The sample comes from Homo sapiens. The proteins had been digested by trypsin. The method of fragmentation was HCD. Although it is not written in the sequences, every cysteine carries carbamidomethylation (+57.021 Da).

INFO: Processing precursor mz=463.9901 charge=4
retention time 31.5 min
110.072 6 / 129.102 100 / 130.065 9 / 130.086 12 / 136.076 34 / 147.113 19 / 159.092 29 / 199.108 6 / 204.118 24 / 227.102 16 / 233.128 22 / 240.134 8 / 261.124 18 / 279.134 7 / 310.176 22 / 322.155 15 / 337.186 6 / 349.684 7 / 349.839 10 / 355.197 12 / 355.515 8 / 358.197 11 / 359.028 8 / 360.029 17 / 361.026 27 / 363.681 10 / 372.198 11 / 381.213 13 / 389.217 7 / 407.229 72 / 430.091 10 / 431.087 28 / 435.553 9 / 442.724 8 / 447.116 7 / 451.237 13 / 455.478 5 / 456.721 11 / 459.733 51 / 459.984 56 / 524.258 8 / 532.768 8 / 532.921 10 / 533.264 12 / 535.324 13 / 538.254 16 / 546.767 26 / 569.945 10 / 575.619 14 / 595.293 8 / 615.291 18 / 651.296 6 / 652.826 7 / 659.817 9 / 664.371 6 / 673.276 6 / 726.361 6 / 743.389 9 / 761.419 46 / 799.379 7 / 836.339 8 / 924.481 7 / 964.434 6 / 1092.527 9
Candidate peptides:
  KKYEGHWYPEKPYK - confident
Modifications: none
Elemental formula: C90H125N21O22
Error: +0.3 ppm
Bonds covered: 11 of 13
Organism: Homo sapiens
Precursor neutral mass: 1851.931 Da
Order taken from the database: Y3-E4, G5-H6
Assigned peaks: H immonium = 110.07 | b2++ = 129.10 | y1-NH3+ = 130.09 | Y immonium = 136.08 | y1+ = 147.11 | W immonium = 159.09 | PE-CO internal = 199.11 | y3++ = 204.12 | PE internal = 227.10 | YP-CO internal = 233.13 | YP internal = 261.12 | y2+ = 310.18 | PEK-H2O internal = 337.19 | PEK internal = 355.20 | b6-NH3++ = 363.68 | b6++ = 372.20 | y6++ = 381.21 | y3-H2O+ = 389.22 | y3+ = 407.23 | y10+++ = 435.55 | b7-NH3++ = 456.72 | precursor-NH3++++ = 459.73 | precursor-NH3++++ iso1 = 459.98 | y12+++ = 532.92 | y4+ = 535.32 | b8-NH3++ = 538.25 | b8++ = 546.77 | y13+++ = 575.62 | b9++ = 595.29 | b10-NH3++ = 651.30 | y10++ = 652.83 | b10++ = 659.82 | y5+ = 664.37 | b6-NH3+ = 726.36 | b6+ = 743.39 | y6+ = 761.42 | y7+ = 924.48 | b8+ = 1092.53